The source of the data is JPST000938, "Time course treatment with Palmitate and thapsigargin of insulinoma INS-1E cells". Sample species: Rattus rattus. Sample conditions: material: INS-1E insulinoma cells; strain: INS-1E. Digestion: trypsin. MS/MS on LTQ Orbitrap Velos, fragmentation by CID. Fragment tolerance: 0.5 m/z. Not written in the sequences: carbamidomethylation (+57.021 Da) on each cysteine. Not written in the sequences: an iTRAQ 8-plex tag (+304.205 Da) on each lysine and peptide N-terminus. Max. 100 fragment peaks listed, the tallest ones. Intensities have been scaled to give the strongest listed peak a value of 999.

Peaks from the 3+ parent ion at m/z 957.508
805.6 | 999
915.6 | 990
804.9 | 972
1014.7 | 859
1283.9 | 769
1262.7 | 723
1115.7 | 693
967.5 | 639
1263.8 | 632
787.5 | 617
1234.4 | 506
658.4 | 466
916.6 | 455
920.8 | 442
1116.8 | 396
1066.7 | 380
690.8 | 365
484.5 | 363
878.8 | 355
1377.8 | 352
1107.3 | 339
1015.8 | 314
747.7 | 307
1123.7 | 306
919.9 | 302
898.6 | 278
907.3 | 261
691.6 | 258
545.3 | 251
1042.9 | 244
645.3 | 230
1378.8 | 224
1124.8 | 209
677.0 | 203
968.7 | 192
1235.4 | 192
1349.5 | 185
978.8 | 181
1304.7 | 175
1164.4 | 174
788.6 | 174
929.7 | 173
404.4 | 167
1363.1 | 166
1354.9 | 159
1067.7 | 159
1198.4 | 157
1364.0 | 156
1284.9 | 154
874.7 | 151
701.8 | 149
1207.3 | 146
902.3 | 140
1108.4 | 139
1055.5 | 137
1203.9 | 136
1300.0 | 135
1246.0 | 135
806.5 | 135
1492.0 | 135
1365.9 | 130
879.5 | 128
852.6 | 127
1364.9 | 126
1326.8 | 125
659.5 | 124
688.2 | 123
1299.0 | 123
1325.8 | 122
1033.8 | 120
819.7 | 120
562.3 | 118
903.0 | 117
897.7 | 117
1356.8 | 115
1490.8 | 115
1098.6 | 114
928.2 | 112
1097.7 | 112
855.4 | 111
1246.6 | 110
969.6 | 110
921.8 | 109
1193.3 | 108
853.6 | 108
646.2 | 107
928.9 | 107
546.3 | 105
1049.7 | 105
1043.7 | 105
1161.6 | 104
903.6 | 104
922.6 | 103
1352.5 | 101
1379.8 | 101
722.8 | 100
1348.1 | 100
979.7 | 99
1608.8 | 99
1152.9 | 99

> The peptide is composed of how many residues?
22 residues long.

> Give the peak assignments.
545.3 is y5, 658.4 is y6, 787.5 is y7, 915.6 is y8, 1014.7 is y9, 1115.7 is y10, 1262.7 is y11, 1377.8 is y12, 1490.8 is y13, 874.7 is y15^2+, 903.0 is y16^2+, 1152.9 is y20^2+, 1234.4 is y21^2+, 404.4 is b1, 852.6 is b4, 967.5 is b5, 484.5 is b5^2+, 1066.7 is b6, 1123.7 is b7, 562.3 is b7^2+, 690.8 is b9^2+, 747.7 is b10^2+, 1608.8 is b11, 804.9 is b11^2+, 878.8 is b12^2+, 928.9 is b13^2+, 978.8 is b14^2+, 1042.9 is b15^2+, 1107.3 is b16^2+, 1207.3 is b18^2+, 898.6 is y8-17, 1097.7 is y10-18, 1049.7 is b6-17, 546.3 is y5 isotope, 659.5 is y6 isotope, 788.6 is y7 isotope, 916.6 is y8 isotope, 968.7 is b5 isotope, 1015.8 is y9 isotope, 1067.7 is b6 isotope, 1116.8 is y10 isotope, 1124.8 is b7 isotope, 1263.8 is y11 isotope, 1378.8 is y12 isotope

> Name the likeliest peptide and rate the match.
  VYREDVGPCLDFTVQELSALVR: confident, 99%

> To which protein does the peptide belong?
Guanine nucleotide exchange factor for Rab-3A (Rab3il1, Q99NH3, Rattus norvegicus), residues 247 to 268.

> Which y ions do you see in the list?
y5, y6, y7, y8, y9, y10, y11, y12, y13, y15, y16, y20 and y21.

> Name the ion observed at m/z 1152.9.
The ion observed at m/z 1152.9 is y20^2+. It represents the last 20 residues (REDVGPCLDFTVQELSALVR), charge 2+.